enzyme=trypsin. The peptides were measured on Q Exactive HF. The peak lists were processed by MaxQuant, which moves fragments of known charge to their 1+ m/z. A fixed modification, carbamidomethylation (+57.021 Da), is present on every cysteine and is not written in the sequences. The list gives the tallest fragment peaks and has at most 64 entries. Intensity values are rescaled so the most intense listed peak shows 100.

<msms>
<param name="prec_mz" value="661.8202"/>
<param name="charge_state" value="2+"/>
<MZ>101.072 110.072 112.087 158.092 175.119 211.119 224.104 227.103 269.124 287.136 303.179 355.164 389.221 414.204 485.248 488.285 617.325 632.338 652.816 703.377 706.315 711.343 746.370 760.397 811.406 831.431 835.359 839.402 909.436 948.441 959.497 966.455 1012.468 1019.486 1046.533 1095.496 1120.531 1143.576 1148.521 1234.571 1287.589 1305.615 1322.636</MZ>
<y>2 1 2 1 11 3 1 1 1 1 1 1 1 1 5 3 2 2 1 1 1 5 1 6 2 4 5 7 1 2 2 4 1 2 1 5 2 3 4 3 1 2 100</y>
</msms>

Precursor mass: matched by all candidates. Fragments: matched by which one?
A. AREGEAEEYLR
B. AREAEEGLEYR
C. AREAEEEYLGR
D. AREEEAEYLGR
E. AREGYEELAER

E. b and y ions with a match: 6 for A, 4 for B, 4 for C, 4 for D and 13 for E.

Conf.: 0.99
Fragment ions:
| m/z | ion |
|---|---|
| 175.119 | y1 |
| 488.285 | y4 |
| 617.325 | y5 |
| 746.370 | y6 |
| 909.436 | y7 |
| 966.455 | y8 |
| 1095.496 | y9 |
| 414.204 | b4 |
| 706.315 | b6 |
| 835.359 | b7 |
| 948.441 | b8 |
| 1019.486 | b9 |
| 1148.521 | b10 |
| 158.092 | y1-17 |
| 287.136 | y2-17 |
| 1234.571 | y10-17 |
| 211.119 | b2-17 |
| 1120.531 | a10 |
| 652.816 | precursor-18^2 |
| 1322.636 | precursor |
| 112.087 | immonium R-17 |